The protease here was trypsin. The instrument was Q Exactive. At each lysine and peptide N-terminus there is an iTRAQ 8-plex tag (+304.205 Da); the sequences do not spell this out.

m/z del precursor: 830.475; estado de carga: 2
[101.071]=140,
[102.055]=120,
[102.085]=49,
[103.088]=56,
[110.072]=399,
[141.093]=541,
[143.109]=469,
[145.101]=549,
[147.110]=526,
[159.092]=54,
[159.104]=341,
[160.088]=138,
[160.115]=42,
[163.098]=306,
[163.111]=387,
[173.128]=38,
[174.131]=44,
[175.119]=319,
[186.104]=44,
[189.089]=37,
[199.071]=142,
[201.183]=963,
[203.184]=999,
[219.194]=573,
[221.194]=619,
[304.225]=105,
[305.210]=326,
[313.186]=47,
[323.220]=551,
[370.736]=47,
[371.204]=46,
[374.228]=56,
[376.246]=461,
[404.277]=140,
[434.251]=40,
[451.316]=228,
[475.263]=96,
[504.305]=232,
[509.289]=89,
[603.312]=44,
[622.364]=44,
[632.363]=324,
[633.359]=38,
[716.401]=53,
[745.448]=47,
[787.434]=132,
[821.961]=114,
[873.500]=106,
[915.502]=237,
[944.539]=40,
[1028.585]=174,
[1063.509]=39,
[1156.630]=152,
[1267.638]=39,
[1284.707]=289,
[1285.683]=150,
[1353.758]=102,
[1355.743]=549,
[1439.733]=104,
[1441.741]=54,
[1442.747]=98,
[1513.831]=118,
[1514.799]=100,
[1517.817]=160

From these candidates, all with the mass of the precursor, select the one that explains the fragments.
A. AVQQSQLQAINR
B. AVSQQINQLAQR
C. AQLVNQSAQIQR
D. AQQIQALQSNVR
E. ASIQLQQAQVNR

Answer: D
The counts of b and y ions that match are 3 for A, 3 for B, 5 for C, 15 for D and 3 for E.

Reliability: 0.99
Annotated peaks: 101.07 -> Imm-Q | 175.12 -> y1 | 305.21 -> cleaved tag | 313.19 -> internal IQA | 371.20 -> y3-NH3 | 376.25 -> b1 | 475.26 -> y4 | 504.31 -> b2 | 603.31 -> y5 | 632.36 -> b3 | 716.40 -> y6 | 745.45 -> b4 | 787.43 -> y7 | 821.96 -> precursor-NH3++ | 873.50 -> b5 | 915.50 -> y8 | 944.54 -> b6 | 1028.59 -> y9 | 1156.63 -> y10 | 1284.71 -> y11